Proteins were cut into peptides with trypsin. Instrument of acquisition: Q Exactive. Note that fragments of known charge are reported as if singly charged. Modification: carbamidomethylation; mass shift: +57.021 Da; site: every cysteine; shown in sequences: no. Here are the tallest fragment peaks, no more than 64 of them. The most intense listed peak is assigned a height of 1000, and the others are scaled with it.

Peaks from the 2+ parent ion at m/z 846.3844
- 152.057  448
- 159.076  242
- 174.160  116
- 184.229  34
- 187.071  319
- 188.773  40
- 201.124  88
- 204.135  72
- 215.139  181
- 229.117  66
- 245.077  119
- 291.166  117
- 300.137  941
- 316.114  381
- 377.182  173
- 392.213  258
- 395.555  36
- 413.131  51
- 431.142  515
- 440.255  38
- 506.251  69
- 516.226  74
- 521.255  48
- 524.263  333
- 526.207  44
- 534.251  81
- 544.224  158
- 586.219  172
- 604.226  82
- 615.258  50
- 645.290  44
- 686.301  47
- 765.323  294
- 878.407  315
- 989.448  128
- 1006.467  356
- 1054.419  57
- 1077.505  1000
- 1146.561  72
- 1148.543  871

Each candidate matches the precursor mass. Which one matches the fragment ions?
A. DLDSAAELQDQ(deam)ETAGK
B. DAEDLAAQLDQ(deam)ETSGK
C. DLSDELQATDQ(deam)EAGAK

B, sequence DAEDLAAQLDQ(deam)ETSGK. Matching b and y ions: 2 for A, 15 for B and 1 for C.

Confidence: very high
Interpreted peaks: 204.135 (y2), 291.166 (y3), 392.213 (y4), 521.255 (y5), 765.323 (y7), 878.407 (y8), 1006.467 (y9), 1077.505 (y10), 1148.543 (y11), 187.071 (b2), 316.114 (b3), 431.142 (b4), 544.224 (b5), 615.258 (b6), 686.301 (b7), 989.448 (y9-17), 413.131 (b4-18), 526.207 (b5-18), 159.076 (a2), 516.226 (a5), 201.124 (int. DL-28), 229.117 (int. DL), 245.077 (int. ED)